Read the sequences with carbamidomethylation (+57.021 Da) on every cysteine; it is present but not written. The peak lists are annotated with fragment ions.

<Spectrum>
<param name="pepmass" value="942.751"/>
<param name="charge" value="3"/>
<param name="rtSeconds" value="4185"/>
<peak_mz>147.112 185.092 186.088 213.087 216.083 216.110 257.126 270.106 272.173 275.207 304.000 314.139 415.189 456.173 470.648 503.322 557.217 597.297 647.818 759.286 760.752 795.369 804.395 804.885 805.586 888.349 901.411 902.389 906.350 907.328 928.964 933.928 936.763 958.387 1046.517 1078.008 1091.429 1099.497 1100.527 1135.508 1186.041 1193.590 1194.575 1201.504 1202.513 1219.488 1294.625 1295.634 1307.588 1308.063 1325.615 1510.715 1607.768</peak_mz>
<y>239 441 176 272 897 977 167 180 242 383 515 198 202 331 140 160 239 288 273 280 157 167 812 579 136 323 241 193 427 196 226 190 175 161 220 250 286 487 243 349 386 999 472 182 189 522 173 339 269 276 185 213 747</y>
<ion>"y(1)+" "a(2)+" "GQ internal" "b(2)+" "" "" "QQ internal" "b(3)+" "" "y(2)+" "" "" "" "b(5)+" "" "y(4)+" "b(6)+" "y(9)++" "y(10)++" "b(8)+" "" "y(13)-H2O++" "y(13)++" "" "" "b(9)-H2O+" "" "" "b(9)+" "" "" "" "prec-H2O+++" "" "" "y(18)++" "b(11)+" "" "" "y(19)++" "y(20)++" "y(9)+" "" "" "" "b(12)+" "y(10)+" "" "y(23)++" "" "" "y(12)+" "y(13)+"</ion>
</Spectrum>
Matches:
#1 DPGGETDSFGQQPTDTPYEWDLDKK - 0.95
#2 PDGGETDSFGQQPTDTPYEWDLDKK - 0.05
Bond coverage: 15 of 24
Source protein: 17S U2 SnRNP complex component HTATSF1 (HTATSF1, A0A3Q1ML81)
Order not fixed by the main ion series: D1-P2, G4-E5, G10-Q11, T14-D15, P17-D21, L22-D23

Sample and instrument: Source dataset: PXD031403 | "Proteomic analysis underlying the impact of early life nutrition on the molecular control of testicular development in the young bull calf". In terms of species, the sample is from Bos taurus. Experimental condition: material: testes parenchyma. Proteolysis: trypsin. MS2 spectra: HCD, acquired on Q Exactive.